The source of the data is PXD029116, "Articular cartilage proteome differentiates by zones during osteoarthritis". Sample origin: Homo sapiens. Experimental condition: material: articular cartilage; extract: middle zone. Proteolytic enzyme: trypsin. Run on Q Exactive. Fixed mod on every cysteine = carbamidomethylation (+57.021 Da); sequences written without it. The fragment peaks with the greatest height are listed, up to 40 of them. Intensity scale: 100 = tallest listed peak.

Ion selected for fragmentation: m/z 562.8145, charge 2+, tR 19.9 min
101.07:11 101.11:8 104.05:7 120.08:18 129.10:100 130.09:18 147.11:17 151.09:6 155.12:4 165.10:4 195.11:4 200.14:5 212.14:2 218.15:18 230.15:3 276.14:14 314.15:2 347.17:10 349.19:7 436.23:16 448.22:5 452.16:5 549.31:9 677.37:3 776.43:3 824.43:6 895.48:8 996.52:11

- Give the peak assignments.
  147.11 -> y1, 218.15 -> y2, 349.19 -> y3, 436.23 -> y4, 549.31 -> y5, 677.37 -> y6, 824.43 -> y7, 895.48 -> y8, 996.52 -> y9, 230.15 -> b2, 776.43 -> b7, 129.10 -> y1-H2O, 130.09 -> y1-NH3, 200.14 -> y2-H2O, 212.14 -> b2-H2O, 101.11 -> a1, 276.14 -> internal-FQ, 347.17 -> internal-AFQ, 448.22 -> internal-TAFQ, 101.07 -> imm Q, 104.05 -> imm M, 120.08 -> imm F

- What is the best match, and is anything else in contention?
  1. KTAFQISMAK (confidence 0.99)